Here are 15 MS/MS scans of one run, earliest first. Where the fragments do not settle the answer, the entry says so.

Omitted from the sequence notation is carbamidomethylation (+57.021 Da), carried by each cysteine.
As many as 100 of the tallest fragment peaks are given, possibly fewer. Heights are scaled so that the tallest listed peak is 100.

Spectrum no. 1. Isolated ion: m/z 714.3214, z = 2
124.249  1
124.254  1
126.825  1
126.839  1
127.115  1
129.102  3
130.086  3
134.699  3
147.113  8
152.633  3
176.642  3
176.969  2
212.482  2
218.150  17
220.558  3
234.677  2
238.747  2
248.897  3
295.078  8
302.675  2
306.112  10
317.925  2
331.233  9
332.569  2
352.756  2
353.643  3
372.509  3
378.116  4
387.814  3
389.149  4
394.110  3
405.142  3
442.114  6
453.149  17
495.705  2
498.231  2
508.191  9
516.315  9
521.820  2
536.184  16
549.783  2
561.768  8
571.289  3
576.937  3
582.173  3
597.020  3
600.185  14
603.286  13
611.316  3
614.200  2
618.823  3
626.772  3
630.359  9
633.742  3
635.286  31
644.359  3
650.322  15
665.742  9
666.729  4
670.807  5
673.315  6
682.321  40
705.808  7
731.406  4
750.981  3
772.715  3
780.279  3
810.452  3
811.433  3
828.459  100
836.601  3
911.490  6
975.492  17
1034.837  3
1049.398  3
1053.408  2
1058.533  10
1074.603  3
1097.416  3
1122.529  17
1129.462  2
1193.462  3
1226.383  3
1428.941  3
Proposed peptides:
#1 SAMM(diox)M(ox)PTNGQIAK (confidence 55%)
#2 SAM(diox)MM(ox)PTNGQIAK (confidence 35%)
The peaks do not settle the modification site.
Peaks accounted for for the first candidate:
- 129.102: y1-H2O
- 130.086: y1-NH3
- 147.113: y1
- 218.150: y2
- 295.078: int(MM(diox))
- 331.233: y3
- 442.114: int(MM(diox)M(ox))
- 453.149: b4
- 498.231: int(PTNGQ)
- 516.315: y5
- 536.184: b5-CH4SO
- 582.173: b5-H2O
- 600.185: b5
- 603.286: y11-CH4SO(2+)
- 611.316: int(PTNGQI)
- 626.772: y11-NH3(2+)
- 630.359: y6
- 635.286: y11(2+)
- 670.807: y12(2+)
- 682.321: p-CH4SO(2+)
- 705.808: p-NH3(2+)
- 731.406: y7
- 780.279: b7-H2O
- 810.452: y8-H2O
- 811.433: y8-NH3
- 828.459: y8
- 911.490: y9-CH4SO
- 975.492: y9
- 1097.416: b10
- 1193.462: b11-NH3

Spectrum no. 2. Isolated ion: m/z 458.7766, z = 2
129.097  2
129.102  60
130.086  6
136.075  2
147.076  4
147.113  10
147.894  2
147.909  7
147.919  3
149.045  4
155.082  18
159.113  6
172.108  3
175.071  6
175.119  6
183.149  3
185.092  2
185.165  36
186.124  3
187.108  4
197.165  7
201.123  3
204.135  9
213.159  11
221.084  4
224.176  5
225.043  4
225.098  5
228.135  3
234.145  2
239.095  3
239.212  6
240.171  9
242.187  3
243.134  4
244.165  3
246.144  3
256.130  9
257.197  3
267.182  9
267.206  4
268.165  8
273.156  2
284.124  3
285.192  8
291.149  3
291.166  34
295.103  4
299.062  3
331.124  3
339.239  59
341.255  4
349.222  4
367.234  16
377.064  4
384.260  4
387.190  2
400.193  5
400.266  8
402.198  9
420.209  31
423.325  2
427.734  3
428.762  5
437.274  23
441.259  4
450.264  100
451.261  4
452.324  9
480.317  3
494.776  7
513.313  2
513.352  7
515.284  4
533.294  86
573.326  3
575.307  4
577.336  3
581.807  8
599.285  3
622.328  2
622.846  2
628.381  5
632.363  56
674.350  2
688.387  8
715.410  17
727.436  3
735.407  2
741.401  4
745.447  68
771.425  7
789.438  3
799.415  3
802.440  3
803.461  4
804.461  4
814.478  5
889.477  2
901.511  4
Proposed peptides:
#1 (carb)-KLVIESGK (confidence 90%)
Peaks accounted for:
- 129.102: y1-H2O
- 130.086: y1-NH3
- 147.113: y1
- 172.108: b1
- 185.165: int(LV-CO)
- 186.124: y2-H2O
- 187.108: y2-NH3
- 204.135: y2
- 213.159: int(LV)
- 240.171: b4-H2O(2+)
- 243.134: int(IE)
- 257.197: a2
- 267.182: b2-H2O
- 268.165: b2-NH3
- 273.156: y3-H2O
- 285.192: b2
- 291.166: y3
- 367.234: b3-NH3
- 384.260: b3
- 387.190: int(IESG)
- 402.198: y4-H2O
- 420.209: y4
- 450.264: p-NH3(2+)
- 480.317: b4-NH3
- 515.284: y5-H2O
- 533.294: y5
- 632.363: y6
- 727.436: y7-H2O
- 745.447: y7

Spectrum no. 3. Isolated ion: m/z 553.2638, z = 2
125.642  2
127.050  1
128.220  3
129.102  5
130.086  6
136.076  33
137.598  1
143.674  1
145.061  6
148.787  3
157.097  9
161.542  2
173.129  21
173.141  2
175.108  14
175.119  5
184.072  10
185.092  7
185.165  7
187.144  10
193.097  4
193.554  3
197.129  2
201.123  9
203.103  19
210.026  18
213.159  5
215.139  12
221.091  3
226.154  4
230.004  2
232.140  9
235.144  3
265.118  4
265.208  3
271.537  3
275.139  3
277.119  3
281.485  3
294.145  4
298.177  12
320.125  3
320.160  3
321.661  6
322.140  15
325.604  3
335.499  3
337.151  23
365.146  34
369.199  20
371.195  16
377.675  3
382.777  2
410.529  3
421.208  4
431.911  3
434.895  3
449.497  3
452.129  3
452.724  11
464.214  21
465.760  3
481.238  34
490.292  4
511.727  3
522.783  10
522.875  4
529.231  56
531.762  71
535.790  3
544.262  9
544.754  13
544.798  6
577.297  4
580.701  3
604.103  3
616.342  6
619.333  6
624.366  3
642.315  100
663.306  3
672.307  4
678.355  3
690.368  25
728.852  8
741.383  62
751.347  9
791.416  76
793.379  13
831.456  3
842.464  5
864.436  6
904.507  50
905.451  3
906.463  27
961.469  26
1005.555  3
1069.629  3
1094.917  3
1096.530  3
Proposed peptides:
#1 (carb)-TGYVLCHGR (confidence 90%)
Peaks accounted for:
- 136.076: imm. Y
- 145.061: b1
- 175.119: y1
- 184.072: b2-H2O
- 185.165: int(VL-CO)
- 193.097: int(GY-CO)
- 213.159: int(VL)
- 221.091: int(GY)
- 232.140: y2
- 265.118: y4(2+)
- 320.160: int(GYV)
- 321.661: y5(2+)
- 337.151: a3
- 365.146: b3
- 369.199: y3
- 371.195: y6(2+)
- 452.724: y7(2+)
- 464.214: b4
- 481.238: y8(2+)
- 529.231: y4
- 544.262: p-H2O(2+)
- 544.754: p-NH3(2+)
- 577.297: b5
- 642.315: y5
- 741.383: y6
- 961.469: y8

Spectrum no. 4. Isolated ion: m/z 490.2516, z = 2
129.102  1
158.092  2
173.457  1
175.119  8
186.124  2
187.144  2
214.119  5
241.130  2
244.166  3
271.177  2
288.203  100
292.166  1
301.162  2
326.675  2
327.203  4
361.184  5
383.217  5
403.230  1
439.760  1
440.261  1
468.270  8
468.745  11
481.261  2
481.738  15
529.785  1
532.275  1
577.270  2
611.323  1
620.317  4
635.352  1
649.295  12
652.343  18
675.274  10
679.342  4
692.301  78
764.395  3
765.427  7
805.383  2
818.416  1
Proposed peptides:
#1 (carb)-TRFEDIR (confidence 85%)
Peaks accounted for:
- 158.092: y1-NH3
- 175.119: y1
- 271.177: y2-NH3
- 288.203: y2
- 301.162: b2
- 403.230: y3
- 481.738: p-NH3(2+)
- 532.275: y4
- 577.270: b4
- 675.274: b5-NH3
- 679.342: y5
- 692.301: b5
- 805.383: b6
- 818.416: y6-NH3

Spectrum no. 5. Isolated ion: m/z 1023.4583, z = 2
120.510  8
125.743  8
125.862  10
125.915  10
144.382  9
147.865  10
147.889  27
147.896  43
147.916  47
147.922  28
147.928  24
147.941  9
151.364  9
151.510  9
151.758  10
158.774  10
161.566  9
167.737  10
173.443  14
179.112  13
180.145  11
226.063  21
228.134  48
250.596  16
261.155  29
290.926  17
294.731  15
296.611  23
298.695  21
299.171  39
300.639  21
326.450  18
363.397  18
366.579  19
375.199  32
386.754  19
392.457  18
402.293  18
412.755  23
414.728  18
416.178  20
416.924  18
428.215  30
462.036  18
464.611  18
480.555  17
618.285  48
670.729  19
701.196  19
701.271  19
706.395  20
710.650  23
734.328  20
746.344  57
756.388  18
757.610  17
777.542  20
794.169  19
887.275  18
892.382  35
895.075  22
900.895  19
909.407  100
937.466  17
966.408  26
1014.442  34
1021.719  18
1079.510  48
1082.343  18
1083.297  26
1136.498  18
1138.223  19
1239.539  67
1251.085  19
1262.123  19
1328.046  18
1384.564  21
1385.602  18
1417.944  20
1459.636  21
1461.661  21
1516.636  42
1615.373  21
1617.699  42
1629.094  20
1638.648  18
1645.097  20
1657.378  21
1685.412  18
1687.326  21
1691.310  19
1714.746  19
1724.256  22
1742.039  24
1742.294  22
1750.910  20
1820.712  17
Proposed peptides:
#1 LNAETGGYCGIYQNENKN selected as M+1 (confidence 99%)
Peaks accounted for:
- 228.134: b2
- 261.155: y2
- 299.171: b3
- 375.199: y3
- 416.178: int(NAET)
- 428.215: b4
- 618.285: y5
- 746.344: y6
- 892.382: y7-NH3
- 909.407: y7
- 966.408: b9
- 1014.442: p-NH3(2+)
- 1079.510: y9
- 1136.498: b11
- 1239.539: y10
- 1459.636: y12
- 1516.636: y13
- 1617.699: y14

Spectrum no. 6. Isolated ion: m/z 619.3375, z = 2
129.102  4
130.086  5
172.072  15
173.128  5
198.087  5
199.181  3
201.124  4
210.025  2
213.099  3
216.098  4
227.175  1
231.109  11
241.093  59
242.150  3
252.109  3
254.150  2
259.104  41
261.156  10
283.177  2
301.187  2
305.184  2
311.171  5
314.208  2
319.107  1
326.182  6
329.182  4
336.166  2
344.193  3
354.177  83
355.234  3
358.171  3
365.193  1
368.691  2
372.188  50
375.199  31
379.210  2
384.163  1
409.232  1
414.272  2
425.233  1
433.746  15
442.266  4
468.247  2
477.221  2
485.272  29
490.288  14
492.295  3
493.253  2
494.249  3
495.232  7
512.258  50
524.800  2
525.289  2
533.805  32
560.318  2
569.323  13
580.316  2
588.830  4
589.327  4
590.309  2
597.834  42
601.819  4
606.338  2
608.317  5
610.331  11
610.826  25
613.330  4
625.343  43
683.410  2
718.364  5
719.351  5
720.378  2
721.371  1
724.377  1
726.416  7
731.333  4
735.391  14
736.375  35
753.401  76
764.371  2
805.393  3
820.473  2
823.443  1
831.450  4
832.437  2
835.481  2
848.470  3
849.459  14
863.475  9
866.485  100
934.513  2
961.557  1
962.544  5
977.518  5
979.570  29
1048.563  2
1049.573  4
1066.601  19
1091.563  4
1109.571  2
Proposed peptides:
#1 (carb)-GASLIQLHNNK (confidence 90%)
Peaks accounted for:
- 129.102: y1-H2O
- 130.086: y1-NH3
- 172.072: b2
- 173.128: int(SL-CO)
- 199.181: int(LI-CO)
- 201.124: int(SL)
- 227.175: int(LI)
- 231.109: a3
- 241.093: b3-H2O
- 242.150: int(IQ)
- 252.109: int(HN)
- 259.104: b3
- 261.156: y2
- 314.208: int(SLI)
- 344.193: a4
- 354.177: b4-H2O
- 355.234: int(LIQ)
- 358.171: y3-NH3
- 365.193: int(LHN)
- 368.691: y6-NH3(2+)
- 372.188: b4
- 375.199: y3
- 379.210: int(QLH)
- 425.233: y7-NH3(2+)
- 433.746: y7(2+)
- 442.266: int(SLIQ)
- 485.272: b5
- 490.288: y8(2+)
- 492.295: int(IQLH)
- 493.253: int(QLHN)
- 494.249: y4-H2O
- 495.232: y4-NH3
- 512.258: y4
- 524.800: y9-H2O(2+)
- 525.289: y9-NH3(2+)
- 533.805: y9(2+)
- 560.318: y10-H2O(2+)
- 569.323: y10(2+)
- 608.317: y5-NH3
- 610.331: p-H2O(2+)
- 610.826: p-NH3(2+)
- 613.330: b6
- 625.343: y5
- 726.416: b7
- 736.375: y6-NH3
- 753.401: y6
- 835.481: a8
- 849.459: y7-NH3
- 863.475: b8
- 866.485: y7
- 962.544: y8-NH3
- 977.518: b9
- 979.570: y8
- 1049.573: y9-NH3
- 1066.601: y9
- 1091.563: b10

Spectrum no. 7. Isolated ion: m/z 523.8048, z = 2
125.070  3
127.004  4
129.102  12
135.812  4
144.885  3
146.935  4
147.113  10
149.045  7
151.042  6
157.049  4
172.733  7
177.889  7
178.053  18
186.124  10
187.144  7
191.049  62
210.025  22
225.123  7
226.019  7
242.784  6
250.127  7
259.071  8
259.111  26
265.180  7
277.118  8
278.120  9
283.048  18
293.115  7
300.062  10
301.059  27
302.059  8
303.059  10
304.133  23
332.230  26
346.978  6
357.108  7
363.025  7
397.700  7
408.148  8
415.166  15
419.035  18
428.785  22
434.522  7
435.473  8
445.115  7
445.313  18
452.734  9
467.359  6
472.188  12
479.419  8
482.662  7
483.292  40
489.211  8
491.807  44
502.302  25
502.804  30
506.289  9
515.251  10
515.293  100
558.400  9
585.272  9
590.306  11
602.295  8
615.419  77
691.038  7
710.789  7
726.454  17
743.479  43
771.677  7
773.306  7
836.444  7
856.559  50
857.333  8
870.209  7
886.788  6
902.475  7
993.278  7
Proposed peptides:
#1 (carb)-M(ox)IQGIIGKK (confidence 90%)
Peaks accounted for:
- 129.102: y1-H2O
- 147.113: y1
- 186.124: int(GK)
- 191.049: b1
- 304.133: b2
- 332.230: y3
- 415.166: b3-NH3
- 428.785: y8(2+)
- 445.313: y4
- 472.188: b4-NH3
- 489.211: b4
- 491.807: p-CH4SO(2+)
- 515.293: p-NH3(2+)
- 558.400: y5
- 585.272: b5-NH3
- 602.295: b5
- 615.419: y6
- 726.454: y7-NH3
- 743.479: y7
- 856.559: y8

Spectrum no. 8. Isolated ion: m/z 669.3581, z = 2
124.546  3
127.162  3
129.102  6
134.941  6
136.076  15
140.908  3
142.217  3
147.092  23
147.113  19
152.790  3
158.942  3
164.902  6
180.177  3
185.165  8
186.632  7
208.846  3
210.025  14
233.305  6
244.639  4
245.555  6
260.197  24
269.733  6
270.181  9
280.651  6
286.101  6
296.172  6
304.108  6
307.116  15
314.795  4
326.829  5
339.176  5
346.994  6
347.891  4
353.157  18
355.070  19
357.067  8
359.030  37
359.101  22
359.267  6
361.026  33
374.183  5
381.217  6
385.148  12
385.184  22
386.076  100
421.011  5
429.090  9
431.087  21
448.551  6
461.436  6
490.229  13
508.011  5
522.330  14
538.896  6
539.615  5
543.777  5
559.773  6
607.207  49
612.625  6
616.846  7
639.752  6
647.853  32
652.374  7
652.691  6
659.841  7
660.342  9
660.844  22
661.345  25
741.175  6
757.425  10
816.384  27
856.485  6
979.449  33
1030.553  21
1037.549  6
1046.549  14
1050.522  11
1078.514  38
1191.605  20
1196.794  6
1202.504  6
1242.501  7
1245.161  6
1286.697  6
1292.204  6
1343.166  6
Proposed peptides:
#1 (carb)-TRAESVEYVLK (confidence 45%)
Peaks accounted for:
- 129.102: y1-H2O
- 136.076: imm. Y
- 147.113: y1
- 260.197: y2
- 359.267: y3
- 490.229: b8(2+)
- 522.330: y4
- 660.342: p-H2O(2+)
- 660.844: p-NH3(2+)
- 661.345: p-NH3(2+) M+1
- 816.384: b7
- 979.449: b8
- 1037.549: y9
- 1050.522: a9
- 1078.514: b9
- 1191.605: b10

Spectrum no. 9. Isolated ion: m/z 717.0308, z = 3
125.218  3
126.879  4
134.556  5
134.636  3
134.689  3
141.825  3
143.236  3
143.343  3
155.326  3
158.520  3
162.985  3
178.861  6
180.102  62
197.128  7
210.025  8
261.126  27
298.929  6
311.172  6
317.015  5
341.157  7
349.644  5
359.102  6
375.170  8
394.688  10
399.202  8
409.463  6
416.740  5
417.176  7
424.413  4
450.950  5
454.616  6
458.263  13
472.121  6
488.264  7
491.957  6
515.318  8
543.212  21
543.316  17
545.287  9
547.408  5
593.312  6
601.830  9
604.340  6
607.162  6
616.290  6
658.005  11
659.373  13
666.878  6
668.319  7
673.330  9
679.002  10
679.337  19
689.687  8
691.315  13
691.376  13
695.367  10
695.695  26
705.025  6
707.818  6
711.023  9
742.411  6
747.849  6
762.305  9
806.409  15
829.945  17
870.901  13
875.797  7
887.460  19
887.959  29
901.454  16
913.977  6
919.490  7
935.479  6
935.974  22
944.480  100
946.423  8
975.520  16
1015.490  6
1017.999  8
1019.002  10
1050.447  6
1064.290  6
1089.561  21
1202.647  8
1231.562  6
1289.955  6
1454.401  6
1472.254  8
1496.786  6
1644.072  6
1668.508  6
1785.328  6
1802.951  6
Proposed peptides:
#1 LM(ox)NN(deam)GTNALINGGGLSETARK selected as M+1 (confidence 85%)
Peaks accounted for:
- 197.128: b2-CH4SO
- 261.126: b2
- 311.172: b3-CH4SO
- 375.170: b3
- 488.264: y10(2+)
- 545.287: y11(2+)
- 593.312: y12-NH3(2+)
- 601.830: y12(2+)
- 604.340: y5
- 679.002: y20(3+)
- 679.337: y20(3+) M+1
- 691.376: y6
- 695.367: p-CH4SO(3+)
- 711.023: p-NH3(3+)
- 762.305: b7
- 829.945: y17(2+)
- 887.460: y18(2+)
- 887.959: y18(2+) M+1
- 935.479: y19-H2O(2+)
- 935.974: y19-NH3(2+)
- 944.480: y19(2+)
- 946.423: b9
- 975.520: y10
- 1017.999: y20(2+)
- 1089.561: y11
- 1202.647: y12

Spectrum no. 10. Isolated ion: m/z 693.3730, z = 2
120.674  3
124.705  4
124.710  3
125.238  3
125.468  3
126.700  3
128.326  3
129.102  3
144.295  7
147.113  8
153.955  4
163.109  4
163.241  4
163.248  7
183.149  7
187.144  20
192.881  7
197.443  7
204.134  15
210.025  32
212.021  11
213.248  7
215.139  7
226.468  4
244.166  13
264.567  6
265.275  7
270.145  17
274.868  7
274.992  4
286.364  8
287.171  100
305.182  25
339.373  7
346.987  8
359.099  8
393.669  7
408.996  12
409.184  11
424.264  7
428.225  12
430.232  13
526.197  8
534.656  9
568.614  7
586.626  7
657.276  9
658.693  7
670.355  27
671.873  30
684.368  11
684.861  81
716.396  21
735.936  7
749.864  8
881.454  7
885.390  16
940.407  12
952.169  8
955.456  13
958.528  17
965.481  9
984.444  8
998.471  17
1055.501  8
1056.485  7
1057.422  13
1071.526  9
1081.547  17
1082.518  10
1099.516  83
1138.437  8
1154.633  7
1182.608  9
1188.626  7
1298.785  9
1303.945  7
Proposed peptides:
#1 (carb)-RLDEIPNTVTGK (confidence 75%)
Peaks accounted for:
- 129.102: y1-H2O
- 147.113: y1
- 204.134: y2
- 287.171: y3-H2O
- 305.182: y3
- 428.225: b3
- 670.355: b5
- 684.368: p-H2O(2+)
- 684.861: p-NH3(2+)
- 716.396: y7
- 881.454: b7
- 958.528: y9
- 965.481: b8-NH3
- 1081.547: b9
- 1182.608: b10

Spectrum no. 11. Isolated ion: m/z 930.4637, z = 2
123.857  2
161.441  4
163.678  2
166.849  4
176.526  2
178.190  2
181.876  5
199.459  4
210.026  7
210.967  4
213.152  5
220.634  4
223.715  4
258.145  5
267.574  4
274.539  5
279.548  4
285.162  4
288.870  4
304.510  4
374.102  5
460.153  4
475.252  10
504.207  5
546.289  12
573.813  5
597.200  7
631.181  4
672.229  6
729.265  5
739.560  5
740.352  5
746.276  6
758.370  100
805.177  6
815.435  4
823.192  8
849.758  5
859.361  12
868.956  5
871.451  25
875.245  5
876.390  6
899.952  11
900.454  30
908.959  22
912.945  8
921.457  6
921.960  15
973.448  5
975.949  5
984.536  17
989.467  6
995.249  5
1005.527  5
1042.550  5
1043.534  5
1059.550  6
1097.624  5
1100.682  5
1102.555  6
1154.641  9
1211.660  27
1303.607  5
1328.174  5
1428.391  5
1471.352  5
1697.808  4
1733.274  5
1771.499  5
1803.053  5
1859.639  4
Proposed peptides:
#1 QDM(ox)SK(carb)GGIIIPDAAQEK (confidence 85%)
Peaks accounted for:
- 258.145: y2-H2O
- 374.102: b3-NH3
- 460.153: b4-H2O
- 475.252: y4
- 546.289: y5
- 740.352: y7-H2O
- 746.276: b7-NH3
- 758.370: y7
- 859.361: b8-NH3
- 871.451: y8
- 876.390: b8
- 921.457: p-H2O(2+)
- 921.960: p-NH3(2+)
- 984.536: y9
- 989.467: b9
- 1097.624: y10
- 1102.555: b10
- 1154.641: y11
- 1211.660: y12

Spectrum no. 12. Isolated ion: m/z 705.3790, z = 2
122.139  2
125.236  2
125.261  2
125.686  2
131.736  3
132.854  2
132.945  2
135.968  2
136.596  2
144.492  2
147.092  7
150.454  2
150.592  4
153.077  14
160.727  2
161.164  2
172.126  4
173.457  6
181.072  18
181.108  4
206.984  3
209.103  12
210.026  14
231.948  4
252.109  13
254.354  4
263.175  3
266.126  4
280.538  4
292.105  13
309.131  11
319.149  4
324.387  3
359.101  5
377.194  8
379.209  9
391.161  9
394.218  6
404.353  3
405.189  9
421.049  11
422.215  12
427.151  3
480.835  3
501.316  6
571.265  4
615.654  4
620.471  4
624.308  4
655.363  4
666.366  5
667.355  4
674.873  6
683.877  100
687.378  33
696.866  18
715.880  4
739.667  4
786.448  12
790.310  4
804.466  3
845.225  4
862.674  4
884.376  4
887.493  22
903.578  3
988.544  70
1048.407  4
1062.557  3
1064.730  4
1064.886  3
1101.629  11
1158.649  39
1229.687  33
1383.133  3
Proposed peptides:
#1 (carb)-HAGITTVGEVINR (confidence 90%)
Peaks accounted for:
- 153.077: a1
- 181.072: b1
- 252.109: b2
- 309.131: b3
- 394.218: a4
- 422.215: b4
- 501.316: y4
- 624.308: b6
- 687.378: y6
- 696.866: p-NH3(2+)
- 786.448: y7
- 887.493: y8
- 988.544: y9
- 1101.629: y10
- 1158.649: y11
- 1229.687: y12

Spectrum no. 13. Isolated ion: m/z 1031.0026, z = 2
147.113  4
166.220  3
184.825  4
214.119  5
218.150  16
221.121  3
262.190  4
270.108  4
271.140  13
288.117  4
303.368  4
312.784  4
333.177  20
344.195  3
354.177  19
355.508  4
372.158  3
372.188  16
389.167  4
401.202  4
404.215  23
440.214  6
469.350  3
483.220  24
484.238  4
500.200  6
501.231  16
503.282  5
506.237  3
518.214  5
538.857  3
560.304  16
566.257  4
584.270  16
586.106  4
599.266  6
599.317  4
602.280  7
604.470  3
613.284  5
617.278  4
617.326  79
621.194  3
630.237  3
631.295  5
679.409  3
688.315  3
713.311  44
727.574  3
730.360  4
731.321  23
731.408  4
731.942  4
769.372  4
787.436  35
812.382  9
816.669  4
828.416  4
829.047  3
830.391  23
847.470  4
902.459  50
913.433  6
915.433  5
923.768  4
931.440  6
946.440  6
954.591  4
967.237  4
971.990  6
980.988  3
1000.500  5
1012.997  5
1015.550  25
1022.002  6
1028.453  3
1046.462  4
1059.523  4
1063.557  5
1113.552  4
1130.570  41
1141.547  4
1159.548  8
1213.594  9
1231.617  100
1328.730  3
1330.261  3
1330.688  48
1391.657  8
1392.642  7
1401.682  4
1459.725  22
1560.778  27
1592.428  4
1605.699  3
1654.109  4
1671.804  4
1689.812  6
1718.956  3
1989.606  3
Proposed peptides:
#1 (carb)-GIGTETEVTDIDGIGGVADAK (confidence 85%)
Peaks accounted for:
- 147.113: y1
- 214.119: b2
- 218.150: y2
- 270.108: int(GTE-H2O)
- 271.140: b3
- 288.117: int(GTE)
- 333.177: y3
- 344.195: a4
- 354.177: b4-H2O
- 372.188: b4
- 389.167: int(GTET)
- 401.202: int(IGTE)
- 404.215: y4
- 483.220: b5-H2O
- 501.231: b5
- 503.282: y5
- 560.304: y6
- 584.270: b6-H2O
- 599.317: y7-H2O
- 602.280: b6
- 617.326: y7
- 713.311: b7-H2O
- 731.321: b7
- 787.436: y9
- 812.382: b8-H2O
- 830.391: b8
- 902.459: y10
- 913.433: b9-H2O
- 931.440: b9
- 971.990: y20-H2O(2+)
- 980.988: y20(2+)
- 1015.550: y11
- 1022.002: p-H2O(2+)
- 1028.453: b10-H2O
- 1046.462: b10
- 1113.552: y12-NH3
- 1130.570: y12
- 1141.547: b11-H2O
- 1159.548: b11
- 1231.617: y13
- 1330.688: y14
- 1459.725: y15
- 1560.778: y16
- 1671.804: y17-H2O
- 1689.812: y17

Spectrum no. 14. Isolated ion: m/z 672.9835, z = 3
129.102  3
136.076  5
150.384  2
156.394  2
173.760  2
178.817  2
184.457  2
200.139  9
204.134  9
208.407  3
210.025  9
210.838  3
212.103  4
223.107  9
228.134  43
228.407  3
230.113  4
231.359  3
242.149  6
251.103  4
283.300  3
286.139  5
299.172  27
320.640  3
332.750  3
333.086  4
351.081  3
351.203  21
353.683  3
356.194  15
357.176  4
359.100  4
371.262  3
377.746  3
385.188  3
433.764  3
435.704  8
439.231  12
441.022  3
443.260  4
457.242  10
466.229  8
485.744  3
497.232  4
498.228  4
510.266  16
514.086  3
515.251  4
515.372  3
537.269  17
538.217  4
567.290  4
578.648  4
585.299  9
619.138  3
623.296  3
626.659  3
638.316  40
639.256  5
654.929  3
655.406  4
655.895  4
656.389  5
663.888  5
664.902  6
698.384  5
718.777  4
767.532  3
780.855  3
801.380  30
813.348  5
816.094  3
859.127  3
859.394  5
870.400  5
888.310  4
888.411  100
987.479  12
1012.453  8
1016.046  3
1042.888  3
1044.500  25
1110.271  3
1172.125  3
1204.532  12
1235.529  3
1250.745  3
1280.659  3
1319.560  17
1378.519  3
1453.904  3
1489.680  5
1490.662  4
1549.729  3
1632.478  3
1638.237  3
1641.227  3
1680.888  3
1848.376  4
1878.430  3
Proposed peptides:
#1 (carb)-ALAGTAGLDCGVSYTADFGK (confidence 85%)
Peaks accounted for:
- 129.102: y1-H2O
- 136.076: imm. Y
- 200.139: a2
- 204.134: y2
- 212.103: int(AGT-H2O)
- 223.107: int(SY-CO)
- 228.134: b2
- 230.113: int(AGT)
- 242.149: int(LAG)
- 251.103: int(SY)
- 286.139: int(GLD)
- 299.172: b3
- 333.086: int(DCG)
- 351.203: y3
- 356.194: b4
- 357.176: int(AGLD)
- 435.704: y8-H2O(2+)
- 439.231: b5-H2O
- 457.242: b5
- 466.229: y4
- 510.266: b6-H2O
- 537.269: y5
- 567.290: b7-H2O
- 585.299: b7
- 638.316: y6
- 698.384: b8
- 780.855: y15(2+)
- 801.380: y7
- 870.400: y8-H2O
- 888.411: y8
- 987.479: y9
- 1012.453: b11-H2O
- 1044.500: y10
- 1204.532: y11
- 1319.560: y12

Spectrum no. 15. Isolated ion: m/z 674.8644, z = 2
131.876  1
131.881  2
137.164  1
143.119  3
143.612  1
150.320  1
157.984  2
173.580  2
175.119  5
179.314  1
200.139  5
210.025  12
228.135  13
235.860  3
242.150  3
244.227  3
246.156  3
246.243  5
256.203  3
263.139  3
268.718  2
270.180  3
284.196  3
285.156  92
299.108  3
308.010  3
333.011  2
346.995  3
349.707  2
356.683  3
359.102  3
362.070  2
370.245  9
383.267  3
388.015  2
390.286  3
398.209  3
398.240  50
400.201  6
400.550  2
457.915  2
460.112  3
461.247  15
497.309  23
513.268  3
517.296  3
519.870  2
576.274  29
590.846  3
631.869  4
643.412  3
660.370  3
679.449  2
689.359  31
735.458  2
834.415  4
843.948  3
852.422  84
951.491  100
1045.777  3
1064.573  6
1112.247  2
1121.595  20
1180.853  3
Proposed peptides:
#1 (carb)-ALGIVYLDSQAR (confidence 90%)
Peaks accounted for:
- 175.119: y1
- 200.139: a2
- 228.135: b2
- 246.156: y2
- 263.139: int(VY)
- 270.180: int(GIV)
- 284.196: int(LGI)
- 285.156: b3
- 370.245: a4
- 383.267: int(LGIV)
- 398.240: b4
- 461.247: y4
- 497.309: b5
- 576.274: y5
- 660.370: b6
- 689.359: y6
- 834.415: y7-H2O
- 852.422: y7
- 951.491: y8
- 1064.573: y9
- 1121.595: y10

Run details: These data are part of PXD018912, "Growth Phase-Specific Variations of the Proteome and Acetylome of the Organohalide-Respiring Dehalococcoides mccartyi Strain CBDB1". Species sampled: Dehalococcoides mccartyi CBDB1. Recorded for this sample: strain: CBDB1; material: cells; medium: carbonate-buffered synthetic medium with acetate, hydrogen and 1,2,3-trichlorobenzene. Proteins were digested with trypsin.